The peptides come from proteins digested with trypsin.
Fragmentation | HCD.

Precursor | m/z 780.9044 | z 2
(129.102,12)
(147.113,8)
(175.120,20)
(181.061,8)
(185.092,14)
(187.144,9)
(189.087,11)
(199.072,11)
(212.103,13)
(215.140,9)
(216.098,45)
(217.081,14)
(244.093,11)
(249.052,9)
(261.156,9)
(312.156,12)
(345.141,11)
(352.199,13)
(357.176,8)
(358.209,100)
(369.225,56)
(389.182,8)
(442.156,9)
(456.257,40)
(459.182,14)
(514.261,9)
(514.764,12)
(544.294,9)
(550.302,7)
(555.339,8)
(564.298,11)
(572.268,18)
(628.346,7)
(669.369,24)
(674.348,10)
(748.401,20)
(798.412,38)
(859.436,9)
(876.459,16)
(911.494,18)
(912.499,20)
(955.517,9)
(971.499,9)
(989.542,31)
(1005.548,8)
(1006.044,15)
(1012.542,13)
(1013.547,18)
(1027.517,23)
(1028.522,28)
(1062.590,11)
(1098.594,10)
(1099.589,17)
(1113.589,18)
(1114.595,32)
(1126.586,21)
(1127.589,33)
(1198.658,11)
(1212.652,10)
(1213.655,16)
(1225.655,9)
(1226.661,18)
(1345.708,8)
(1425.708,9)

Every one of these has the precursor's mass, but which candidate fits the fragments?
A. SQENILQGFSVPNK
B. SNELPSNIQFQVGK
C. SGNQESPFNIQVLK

Answer: A
The b and y ions that match come to 11 for A, 1 for B and 1 for C.

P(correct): 99%
Peak identities:
y1: 147.11
y2: 261.16
y3: 358.21
y7: 748.40
y8: 876.46
y9: 989.54
y12: 1345.71
b2: 216.10
b3: 345.14
b4: 459.18
b5: 572.27
y1-H2O: 129.10
y6-NH3: 674.35
y8-NH3: 859.44
y11-H2O: 1198.66
b2-NH3: 199.07
b4-NH3: 442.16
internal-ENI: 357.18
Probable second peptide in the scan: DTLTSRPAQGVVTTLENVSPPR (3+), giving y1 175.12, b2 217.08, y3 369.23, y4 456.26, y6 669.37, y7 798.41, y8 911.49, y9 1012.54, b10 1027.52, y10 1113.59, b11 1126.59, y11 1212.65, b12 1225.66